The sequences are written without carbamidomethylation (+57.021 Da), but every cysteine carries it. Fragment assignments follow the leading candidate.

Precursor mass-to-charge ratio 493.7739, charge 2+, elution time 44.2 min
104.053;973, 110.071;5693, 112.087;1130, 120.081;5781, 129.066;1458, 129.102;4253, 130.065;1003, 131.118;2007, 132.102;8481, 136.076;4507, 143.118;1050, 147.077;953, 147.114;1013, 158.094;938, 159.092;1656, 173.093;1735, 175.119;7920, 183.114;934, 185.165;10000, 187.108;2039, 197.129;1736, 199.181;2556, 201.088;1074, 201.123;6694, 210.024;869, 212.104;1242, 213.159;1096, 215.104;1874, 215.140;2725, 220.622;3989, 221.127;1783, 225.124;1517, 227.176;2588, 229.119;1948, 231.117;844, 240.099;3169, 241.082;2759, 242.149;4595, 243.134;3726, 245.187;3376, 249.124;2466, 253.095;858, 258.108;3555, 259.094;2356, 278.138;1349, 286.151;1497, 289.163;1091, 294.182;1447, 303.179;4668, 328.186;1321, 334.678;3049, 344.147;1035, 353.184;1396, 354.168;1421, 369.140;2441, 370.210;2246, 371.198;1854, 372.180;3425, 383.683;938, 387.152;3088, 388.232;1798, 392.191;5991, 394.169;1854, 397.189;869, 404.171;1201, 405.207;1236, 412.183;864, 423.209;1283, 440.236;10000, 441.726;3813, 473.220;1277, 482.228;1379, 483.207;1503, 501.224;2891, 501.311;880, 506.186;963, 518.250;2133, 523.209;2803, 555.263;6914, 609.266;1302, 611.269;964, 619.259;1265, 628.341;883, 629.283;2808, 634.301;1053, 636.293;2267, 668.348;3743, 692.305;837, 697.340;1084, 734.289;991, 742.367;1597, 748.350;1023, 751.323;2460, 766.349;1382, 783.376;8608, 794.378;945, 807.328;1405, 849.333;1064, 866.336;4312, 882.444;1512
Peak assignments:
132.10: y1
215.14: a2
225.12: b2-H2O
227.18: y2-H2O
243.13: b2
245.19: y2
354.17: b3-H2O
372.18: b3
483.21: b4-H2O
501.22: b4
611.27: b5-H2O
629.28: b5
742.37: b6
Rank 1: LEEEQIIL [leaning, 80%]

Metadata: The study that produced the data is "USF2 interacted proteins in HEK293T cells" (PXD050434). The analysed material came from Homo sapiens. USF2 was identified as a repressor of lysosomal genes, and this study seeks its co-repressor complex. GFP-tagged USF2 was overexpressed in HEK293T cells and pulled down with GFP-Trap beads, and the co-purified proteins were identified by LC-MS/MS. Enzyme used for proteolysis: trypsin. Acquisition details: instrument Orbitrap Exploris 240, fragmentation HCD.